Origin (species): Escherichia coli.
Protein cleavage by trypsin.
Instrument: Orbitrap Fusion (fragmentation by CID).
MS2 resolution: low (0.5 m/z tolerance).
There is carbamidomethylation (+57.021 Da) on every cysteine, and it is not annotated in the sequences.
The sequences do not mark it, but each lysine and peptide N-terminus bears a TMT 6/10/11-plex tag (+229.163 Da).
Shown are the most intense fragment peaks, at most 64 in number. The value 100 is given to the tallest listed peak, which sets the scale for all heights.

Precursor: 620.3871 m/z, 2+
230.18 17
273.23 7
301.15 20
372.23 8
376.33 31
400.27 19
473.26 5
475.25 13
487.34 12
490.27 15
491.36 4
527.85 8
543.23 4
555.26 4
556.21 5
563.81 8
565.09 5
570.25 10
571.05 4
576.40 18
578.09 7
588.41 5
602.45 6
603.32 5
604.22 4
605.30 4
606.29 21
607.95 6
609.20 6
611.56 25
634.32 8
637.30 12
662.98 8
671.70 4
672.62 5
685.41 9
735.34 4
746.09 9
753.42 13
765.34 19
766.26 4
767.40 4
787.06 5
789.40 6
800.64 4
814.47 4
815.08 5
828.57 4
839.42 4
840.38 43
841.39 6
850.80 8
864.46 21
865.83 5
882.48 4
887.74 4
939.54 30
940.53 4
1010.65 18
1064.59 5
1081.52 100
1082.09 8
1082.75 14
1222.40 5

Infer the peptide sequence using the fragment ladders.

Precursor (2+) at m/z 620.3871: neutral mass 1238.760 Da.

The y series is read from the C-terminus and starts from water plus a proton (19.018):
y1 376.33: +357.31 = K(+229.16)
y2 475.25: +98.92 = V
y3 606.29: +131.04 = M
y4 753.42: +147.13 = F
y5 840.38: +86.96 = S
y6 939.54: +99.16 = V
What is left from the last y ion to MH+: 300.23 = A with the terminal +229.16

Stepping through the b ions from the N-terminus, beginning from a proton (1.007):
b1 301.15: +300.14 = A with the terminal +229.16
b2 400.27: +99.12 = V
b3 487.34: +87.07 = S
b4 634.32: +146.98 = F
b5 765.34: +131.02 = M
b6 864.46: +99.12 = V
Whole peptide (MH+, less water) minus the last b ion: 357.30 = K(+229.16)

Matched peptide: AVSFMVK. Calculated mass: 1238.746 Da.

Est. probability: 99%
Fragment matches:
| m/z | ion |
|---|---|
| 376.33 | y1 |
| 475.25 | y2 |
| 606.29 | y3 |
| 753.42 | y4 |
| 840.38 | y5 |
| 939.54 | y6 |
| 301.15 | b1 |
| 400.27 | b2 |
| 487.34 | b3 |
| 634.32 | b4 |
| 765.34 | b5 |
| 864.46 | b6 |
| 588.41 | y3-H2O |
| 273.23 | a1 |
| 372.23 | a2 |
| 611.56 | prec-H2O^2 |
| 766.26 | b5 13C |
| 841.39 | y5 13C |
| 940.53 | y6 13C |